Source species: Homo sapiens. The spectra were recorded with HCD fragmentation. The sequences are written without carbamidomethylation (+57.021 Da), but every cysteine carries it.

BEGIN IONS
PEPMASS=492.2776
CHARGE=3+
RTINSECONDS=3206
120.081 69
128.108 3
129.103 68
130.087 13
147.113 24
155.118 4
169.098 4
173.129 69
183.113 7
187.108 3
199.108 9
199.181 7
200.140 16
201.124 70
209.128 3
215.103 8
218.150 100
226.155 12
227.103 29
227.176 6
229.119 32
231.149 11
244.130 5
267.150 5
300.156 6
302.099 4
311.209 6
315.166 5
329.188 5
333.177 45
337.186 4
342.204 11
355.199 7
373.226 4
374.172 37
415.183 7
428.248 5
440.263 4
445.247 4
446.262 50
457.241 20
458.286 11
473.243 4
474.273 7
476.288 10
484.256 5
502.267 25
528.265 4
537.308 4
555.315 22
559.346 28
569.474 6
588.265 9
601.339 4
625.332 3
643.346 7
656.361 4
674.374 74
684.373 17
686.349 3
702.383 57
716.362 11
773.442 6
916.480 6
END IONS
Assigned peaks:
* 120.081 = imm. F
* 129.103 = y1-H2O
* 130.087 = y1-NH3
* 147.113 = y1
* 173.129 = a2
* 183.113 = b2-H2O
* 187.108 = internal VD-CO
* 199.108 = internal PE-CO
* 199.181 = internal II-CO
* 200.140 = y2-H2O
* 201.124 = b2
* 215.103 = internal VD
* 218.150 = y2
* 226.155 = internal KP
* 227.103 = internal PE
* 227.176 = internal II
* 229.119 = internal DI
* 300.156 = internal IN[Deamidated]A
* 311.209 = b3-H2O
* 315.166 = y3-H2O
* 333.177 = y3
* 337.186 = internal KPE-H2O
* 342.204 = internal DII
* 355.199 = internal KPE
* 374.172 = internal PEF
* 428.248 = y4-H2O
* 446.262 = y4
* 473.243 = internal PEFV
* 502.267 = internal KPEF
* 537.308 = b5-H2O
* 555.315 = b5
* 559.346 = y5
* 588.265 = internal PEFVD
* 656.361 = y6-H2O
* 674.374 = y6
* 684.373 = b6-H2O
* 702.383 = b6
* 773.442 = y7
* 916.480 = b8
Top candidate: SLKPEFVDIIN[Deamidated]AK, 99%
Mods: deamidation on N11
Formula: C68H111N15O21
Calculated monoisotopic mass: 1473.8079 Da
Mass error: +2.1 ppm
Intensity explained: 86%
Bond coverage: 9 of 12
Organism: Homo sapiens
Residues whose order the peaks leave open: S1-L2, K3-E5